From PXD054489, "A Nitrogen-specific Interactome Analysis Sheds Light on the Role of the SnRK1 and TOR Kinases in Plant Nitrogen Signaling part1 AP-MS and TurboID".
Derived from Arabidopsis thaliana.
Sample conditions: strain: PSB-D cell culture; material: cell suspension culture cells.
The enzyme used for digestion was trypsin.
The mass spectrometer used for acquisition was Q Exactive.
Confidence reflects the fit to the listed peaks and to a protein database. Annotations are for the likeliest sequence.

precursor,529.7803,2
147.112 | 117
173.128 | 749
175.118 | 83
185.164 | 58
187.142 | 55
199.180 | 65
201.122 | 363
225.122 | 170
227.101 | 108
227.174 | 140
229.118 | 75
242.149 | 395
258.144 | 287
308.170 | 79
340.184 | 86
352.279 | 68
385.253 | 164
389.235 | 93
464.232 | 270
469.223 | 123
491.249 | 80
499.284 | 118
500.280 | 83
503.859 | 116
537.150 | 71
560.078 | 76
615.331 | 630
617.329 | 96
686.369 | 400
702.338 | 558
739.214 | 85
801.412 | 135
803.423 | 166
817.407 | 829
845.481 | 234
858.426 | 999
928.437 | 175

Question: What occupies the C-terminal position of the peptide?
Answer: Lysine, written K.

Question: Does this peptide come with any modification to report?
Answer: Nope.

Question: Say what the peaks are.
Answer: 147.112 = y1 | 225.122 = b2-NH3 | 227.101 = PE internal | 242.149 = b2 | 258.144 = y2-H2O | 308.170 = y5++ | 340.184 = PEL internal | 389.235 = y3 | 464.232 = y8-H2O++ | 469.223 = PELE internal | 615.331 = y5 | 686.369 = y6 | 817.407 = y7 | 928.437 = y8-NH3

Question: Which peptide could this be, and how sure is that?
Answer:
#1 LQMAPELEK, probability 90%
Probably co-isolated: SLGVSDDLPR (2+), giving 175.118 = y1 | 201.122 = b2 | 385.253 = y3 | 500.280 = y4 | 702.338 = y6 | 858.426 = y8